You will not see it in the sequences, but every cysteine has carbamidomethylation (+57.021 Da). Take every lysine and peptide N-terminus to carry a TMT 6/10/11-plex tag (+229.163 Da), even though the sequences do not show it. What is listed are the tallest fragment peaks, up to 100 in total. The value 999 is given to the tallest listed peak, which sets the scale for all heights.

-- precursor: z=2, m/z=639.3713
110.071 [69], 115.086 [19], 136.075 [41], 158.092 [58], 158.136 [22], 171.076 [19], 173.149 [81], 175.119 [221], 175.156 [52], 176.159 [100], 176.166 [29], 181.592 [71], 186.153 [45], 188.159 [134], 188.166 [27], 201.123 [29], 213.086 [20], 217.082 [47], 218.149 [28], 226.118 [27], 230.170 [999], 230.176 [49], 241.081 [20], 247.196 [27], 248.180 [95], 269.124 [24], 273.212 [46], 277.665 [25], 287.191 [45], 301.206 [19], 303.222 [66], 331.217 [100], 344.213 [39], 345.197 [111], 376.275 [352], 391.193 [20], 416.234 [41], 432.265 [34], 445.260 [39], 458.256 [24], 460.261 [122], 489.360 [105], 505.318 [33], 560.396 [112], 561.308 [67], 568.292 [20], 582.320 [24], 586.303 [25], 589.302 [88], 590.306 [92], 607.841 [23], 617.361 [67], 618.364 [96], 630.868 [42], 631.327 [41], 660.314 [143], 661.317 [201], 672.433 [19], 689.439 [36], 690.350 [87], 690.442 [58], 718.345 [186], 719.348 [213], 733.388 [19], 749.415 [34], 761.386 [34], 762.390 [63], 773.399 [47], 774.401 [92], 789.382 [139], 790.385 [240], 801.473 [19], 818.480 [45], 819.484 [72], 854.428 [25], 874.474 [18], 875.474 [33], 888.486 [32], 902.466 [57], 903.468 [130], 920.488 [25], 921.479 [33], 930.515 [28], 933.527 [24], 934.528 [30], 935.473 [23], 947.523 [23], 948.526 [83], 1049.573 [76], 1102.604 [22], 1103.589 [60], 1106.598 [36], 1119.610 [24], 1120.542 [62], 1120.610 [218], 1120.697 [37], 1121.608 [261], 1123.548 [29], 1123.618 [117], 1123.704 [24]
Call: TEEEALK (low); TEEEAIK (very low)
Leucine and isoleucine cannot be told apart here.
Explained peaks, taking the likeliest candidate: cleaved tag = 230.170; y1 = 376.275; b4 = 718.345; b5 = 789.382; b2 = 460.261; y3 = 560.396; y2 = 489.360; b1 = 331.217; b3 = 589.302; a4 = 690.350; a3 = 561.308; a1 = 303.222; b6 = 902.466; y5 = 818.480; y4 = 689.439; a5 = 761.386; a2 = 432.265; y6 = 947.523; a6 = 874.474
Likely also present: NNSDLLSER/2 at m/z 638.84, with y1 = 175.119; y3 = 391.193; b2 = 458.256; y5 = 617.361; b4 = 660.314; b5 = 773.399

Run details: organism=Sus scrofa domesticus. Proteins were proteolysed with trypsin. Spectra were acquired by HCD fragmentation; the instrument was Orbitrap Fusion Lumos.